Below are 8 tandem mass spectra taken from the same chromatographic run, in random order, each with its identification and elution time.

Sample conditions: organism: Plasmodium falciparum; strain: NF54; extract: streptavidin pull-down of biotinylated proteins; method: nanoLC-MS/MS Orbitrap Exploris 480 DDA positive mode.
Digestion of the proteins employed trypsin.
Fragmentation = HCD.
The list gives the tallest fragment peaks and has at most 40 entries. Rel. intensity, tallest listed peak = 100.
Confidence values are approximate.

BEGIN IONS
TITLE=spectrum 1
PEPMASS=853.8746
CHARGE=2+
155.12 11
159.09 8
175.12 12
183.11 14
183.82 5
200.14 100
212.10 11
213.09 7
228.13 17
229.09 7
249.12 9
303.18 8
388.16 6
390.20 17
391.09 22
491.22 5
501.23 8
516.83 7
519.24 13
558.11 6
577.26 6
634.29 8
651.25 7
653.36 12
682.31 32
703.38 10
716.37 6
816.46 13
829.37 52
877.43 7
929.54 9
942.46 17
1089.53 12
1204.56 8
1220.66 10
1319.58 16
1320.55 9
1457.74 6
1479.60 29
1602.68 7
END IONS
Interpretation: NIC[Carbamidomethyl]DDFIFYENEK (confident)
Annotation: 200.14 a(2), 228.13 b(2), 388.16 b(3), 390.20 y(3), 391.09 int(C[Carbamidomethyl]DD), 501.23 y(4)-18, 519.24 y(4), 682.31 y(5), 829.37 y(6), 942.46 y(7), 1089.53 y(8), 1204.56 y(9), 1319.58 y(10), 1479.60 y(11)
Elution time: 33.7 minutes

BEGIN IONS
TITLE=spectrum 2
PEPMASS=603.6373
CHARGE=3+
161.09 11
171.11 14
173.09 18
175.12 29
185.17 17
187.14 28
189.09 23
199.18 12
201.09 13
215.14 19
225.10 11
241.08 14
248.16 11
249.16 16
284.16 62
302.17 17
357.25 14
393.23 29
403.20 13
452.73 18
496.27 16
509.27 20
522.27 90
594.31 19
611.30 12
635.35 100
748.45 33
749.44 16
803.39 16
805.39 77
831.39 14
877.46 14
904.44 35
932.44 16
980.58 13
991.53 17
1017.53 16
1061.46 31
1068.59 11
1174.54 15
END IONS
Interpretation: LKDTDTEEELIEAFR (confident)
Annotation: 175.12 y(1), 393.23 y(3), 522.27 y(4), 635.35 y(5), 748.45 y(6), 803.39 b(7), 877.46 y(7), 932.44 b(8), 1061.46 b(9), 1174.54 b(10)
Elution time: 33.4 minutes

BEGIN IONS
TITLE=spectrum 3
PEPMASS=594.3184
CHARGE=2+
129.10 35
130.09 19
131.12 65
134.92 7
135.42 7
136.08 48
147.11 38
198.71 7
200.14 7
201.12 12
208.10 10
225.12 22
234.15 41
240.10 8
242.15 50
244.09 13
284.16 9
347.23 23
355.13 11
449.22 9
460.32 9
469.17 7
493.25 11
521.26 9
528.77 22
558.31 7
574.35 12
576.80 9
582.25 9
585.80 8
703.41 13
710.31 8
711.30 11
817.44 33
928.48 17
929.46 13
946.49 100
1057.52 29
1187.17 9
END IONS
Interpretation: LQENENLLSK (confident)
Annotation: 129.10 y(1)-18, 130.09 y(1)-17, 147.11 y(1), 201.12 int(LS), 225.12 b(2)-17, 234.15 y(2), 242.15 b(2), 244.09 int(EN), 347.23 y(3), 460.32 y(4), 528.77 y(9)-18^2+, 574.35 y(5), 585.80 p-17^2+, 703.41 y(6), 710.31 b(6)-18, 711.30 b(6)-17, 817.44 y(7), 928.48 y(8)-18, 929.46 y(8)-17, 946.49 y(8), 1057.52 y(9)-17
Elution time: 21.6 minutes

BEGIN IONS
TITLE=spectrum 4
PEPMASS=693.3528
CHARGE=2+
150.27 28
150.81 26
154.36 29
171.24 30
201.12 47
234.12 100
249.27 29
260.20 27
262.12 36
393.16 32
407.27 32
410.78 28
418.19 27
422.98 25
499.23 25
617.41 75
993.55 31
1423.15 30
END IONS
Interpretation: NFMNFDPLFIK (confident)
Annotation: 234.12 a(2), 260.20 y(2), 262.12 b(2), 393.16 b(3), 407.27 y(3), 617.41 y(5), 993.55 y(8)
Elution time: 43.1 minutes

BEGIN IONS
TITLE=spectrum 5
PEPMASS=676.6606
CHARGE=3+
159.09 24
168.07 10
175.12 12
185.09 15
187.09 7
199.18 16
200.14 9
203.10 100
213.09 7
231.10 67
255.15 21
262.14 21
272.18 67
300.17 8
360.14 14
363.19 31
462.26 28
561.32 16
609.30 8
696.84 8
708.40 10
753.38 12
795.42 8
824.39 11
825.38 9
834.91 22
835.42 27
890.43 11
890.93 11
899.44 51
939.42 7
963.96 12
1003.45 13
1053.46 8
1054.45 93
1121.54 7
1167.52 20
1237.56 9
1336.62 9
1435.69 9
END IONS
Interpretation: TEEYIRDPNDSFVVTDK (confident)
Annotation: 203.10 a(2), 213.09 b(2)-18, 231.10 b(2), 262.14 y(2), 360.14 b(3), 363.19 y(3), 462.26 y(4), 561.32 y(5), 696.84 y(12)^2+, 708.40 y(6), 753.38 y(13)^2+, 795.42 y(7), 824.39 b(14)-18^2+, 834.91 y(14)^2+, 890.43 y(15)-18^2+, 890.93 y(15)-17^2+, 899.44 y(15)^2+, 963.96 y(16)^2+, 1121.54 y(10)
Elution time: 25.7 minutes

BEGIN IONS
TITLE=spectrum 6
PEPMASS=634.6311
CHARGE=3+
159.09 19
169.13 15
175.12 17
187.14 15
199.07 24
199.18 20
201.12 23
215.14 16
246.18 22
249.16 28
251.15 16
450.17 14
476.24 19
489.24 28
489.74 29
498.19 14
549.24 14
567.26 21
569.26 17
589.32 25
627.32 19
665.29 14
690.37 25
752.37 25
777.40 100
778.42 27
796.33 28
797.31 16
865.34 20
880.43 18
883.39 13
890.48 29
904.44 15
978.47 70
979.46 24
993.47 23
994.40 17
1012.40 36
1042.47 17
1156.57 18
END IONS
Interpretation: ESHNVNDSELSTIDDVK (confident)
Annotation: 187.14 int(TI-28), 199.07 b(2)-18, 201.12 int(LS), 215.14 int(TI), 246.18 y(2), 450.17 b(4)-18, 476.24 y(4), 498.19 b(9)-17^2+, 549.24 b(5)-18, 567.26 b(5), 589.32 y(5), 690.37 y(6), 777.40 y(7), 796.33 b(7), 865.34 b(8)-18, 890.48 y(8), 994.40 b(9)-18, 1012.40 b(9)
Elution time: 23.4 minutes

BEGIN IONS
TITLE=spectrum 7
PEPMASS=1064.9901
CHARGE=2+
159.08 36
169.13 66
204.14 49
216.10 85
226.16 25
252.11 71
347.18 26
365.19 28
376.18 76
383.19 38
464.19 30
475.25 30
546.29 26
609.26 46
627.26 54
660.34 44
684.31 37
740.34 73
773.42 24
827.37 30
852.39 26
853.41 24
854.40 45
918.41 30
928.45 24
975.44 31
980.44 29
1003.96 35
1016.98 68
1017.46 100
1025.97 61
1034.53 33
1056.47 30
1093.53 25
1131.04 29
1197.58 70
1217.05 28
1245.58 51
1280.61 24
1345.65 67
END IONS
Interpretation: TNLDC[Carbamidomethyl]DNVYNFLNAVGDGK (confident)
Annotation: 204.14 y(2), 216.10 b(2), 376.18 y(4), 475.25 y(5), 546.29 y(6), 660.34 y(7), 773.42 y(8), 1034.53 y(10), 1056.47 p-17^2+, 1197.58 y(11)
Elution time: 37.7 minutes

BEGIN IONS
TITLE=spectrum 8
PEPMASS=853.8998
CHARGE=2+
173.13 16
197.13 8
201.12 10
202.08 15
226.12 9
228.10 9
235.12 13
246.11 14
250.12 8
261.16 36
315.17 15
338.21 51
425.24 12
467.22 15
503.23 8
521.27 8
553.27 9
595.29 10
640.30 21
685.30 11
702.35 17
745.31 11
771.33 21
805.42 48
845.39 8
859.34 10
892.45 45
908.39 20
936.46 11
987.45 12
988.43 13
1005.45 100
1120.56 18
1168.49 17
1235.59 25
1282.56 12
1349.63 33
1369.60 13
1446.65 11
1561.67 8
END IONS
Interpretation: [Gln->pyro-Glu]-QILSNYPHMSYENK (confident)
Annotation: 173.13 int(LS-28), 197.13 a(2), 201.12 int(LS), 202.08 int(SN), 235.12 int(PH), 261.16 y(2), 315.17 int(LSN), 338.21 b(3), 425.24 b(4), 503.23 y(8)^2+, 521.27 b(5)-18, 553.27 y(4), 640.30 y(5), 685.30 y(11)^2+, 702.35 b(6), 771.33 y(6), 845.39 p-17^2+, 908.39 y(7), 936.46 b(8), 987.45 y(8)-18, 988.43 y(8)-17, 1005.45 y(8), 1168.49 y(9), 1282.56 y(10), 1369.60 y(11), 1446.65 b(12)
Elution time: 29.6 minutes